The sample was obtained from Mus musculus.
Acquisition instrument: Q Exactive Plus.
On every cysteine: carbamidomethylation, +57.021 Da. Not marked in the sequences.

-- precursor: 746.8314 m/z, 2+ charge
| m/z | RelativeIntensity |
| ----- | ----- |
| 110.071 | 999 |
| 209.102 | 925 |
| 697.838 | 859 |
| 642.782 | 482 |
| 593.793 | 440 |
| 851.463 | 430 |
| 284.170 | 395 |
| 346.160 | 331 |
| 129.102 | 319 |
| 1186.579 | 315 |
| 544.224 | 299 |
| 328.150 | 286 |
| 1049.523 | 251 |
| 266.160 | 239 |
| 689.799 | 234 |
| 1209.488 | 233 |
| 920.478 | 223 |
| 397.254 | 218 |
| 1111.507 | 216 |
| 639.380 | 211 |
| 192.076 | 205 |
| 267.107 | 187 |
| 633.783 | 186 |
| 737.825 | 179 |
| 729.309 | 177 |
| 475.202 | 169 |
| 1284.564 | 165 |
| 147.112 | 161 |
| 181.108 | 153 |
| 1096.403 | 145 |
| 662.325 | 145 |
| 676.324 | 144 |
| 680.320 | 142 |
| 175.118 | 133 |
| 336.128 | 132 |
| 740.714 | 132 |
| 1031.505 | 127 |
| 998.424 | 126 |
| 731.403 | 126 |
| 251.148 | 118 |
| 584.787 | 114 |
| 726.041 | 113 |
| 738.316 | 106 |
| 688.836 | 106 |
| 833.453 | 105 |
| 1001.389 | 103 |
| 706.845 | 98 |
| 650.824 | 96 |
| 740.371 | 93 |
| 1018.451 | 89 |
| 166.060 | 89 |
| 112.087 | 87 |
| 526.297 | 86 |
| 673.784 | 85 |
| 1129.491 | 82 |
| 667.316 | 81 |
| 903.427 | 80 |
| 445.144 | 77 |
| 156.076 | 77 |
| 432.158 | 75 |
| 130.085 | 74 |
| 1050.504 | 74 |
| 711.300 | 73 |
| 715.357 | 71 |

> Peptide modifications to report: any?
Yes, phosphorylation on S5.

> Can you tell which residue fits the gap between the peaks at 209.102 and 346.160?
With a residue mass of 137.059, histidine (H) matches the gap of 137.058.

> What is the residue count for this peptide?
Peptide length = 12 residues.

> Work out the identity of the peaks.
y1 +K at 147.112, y2 +H at 284.170, y3 +L at 397.254, y4 +E at 526.297, y5 +L at 639.380, y7 +PD at 851.463, y8 +S[+79.9663] at 1018.451, y10 +HE at 1284.564, y10^2 at 642.782, b2 +AH at 209.102, b3 +H at 346.160, b4 +E at 475.202, b9 at 1096.403, b10 +L at 1209.488, y1-18 at 129.102, y1-17 at 130.085, y2-18 at 266.160, y7-18 at 833.453, y8-98 at 920.478, y9-98 at 1049.523, y9-18 at 1129.491, y10-98 at 1186.579, y10-98^2 at 593.793, y11-98^2 at 662.325, b3-18 at 328.150, b5-98 at 544.224, b9-98 at 998.424, b10-98 at 1111.507, a2 at 181.108, prec-98^2 at 697.838, prec-18^2 at 737.825, prec-17^2 at 738.316, internal LH at 251.148, internal HE at 267.107, imm(H) at 110.071

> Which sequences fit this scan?
AHHES[+79.9663]PDLELHK
Confidence: secure, 99%

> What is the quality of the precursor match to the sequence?
theoretical_mz=746.8327; error=-1.7 ppm.